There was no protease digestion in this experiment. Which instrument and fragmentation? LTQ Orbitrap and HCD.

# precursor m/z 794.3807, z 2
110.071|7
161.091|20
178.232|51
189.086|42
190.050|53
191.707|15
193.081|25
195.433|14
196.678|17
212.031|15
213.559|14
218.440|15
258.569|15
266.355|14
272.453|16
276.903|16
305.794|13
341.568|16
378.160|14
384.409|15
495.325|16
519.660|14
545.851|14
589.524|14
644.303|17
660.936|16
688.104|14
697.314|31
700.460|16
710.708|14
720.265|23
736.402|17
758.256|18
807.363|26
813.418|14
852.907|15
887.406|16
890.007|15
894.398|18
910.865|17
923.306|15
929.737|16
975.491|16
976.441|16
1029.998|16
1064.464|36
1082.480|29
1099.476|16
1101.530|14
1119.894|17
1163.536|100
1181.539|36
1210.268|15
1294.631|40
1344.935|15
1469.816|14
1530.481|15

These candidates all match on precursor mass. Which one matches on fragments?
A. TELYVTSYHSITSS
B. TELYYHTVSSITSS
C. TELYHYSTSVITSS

TELYHYSTSVITSS, choice C.

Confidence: almost certain
Fragment assignments: 110.071: immonium H, 193.081: y(2), 644.303: b(5), 807.363: b(6), 894.398: b(7), 1064.464: b(9)-H2O, 1082.480: b(9), 1163.536: b(10)-H2O, 1181.539: b(10), 1294.631: b(11)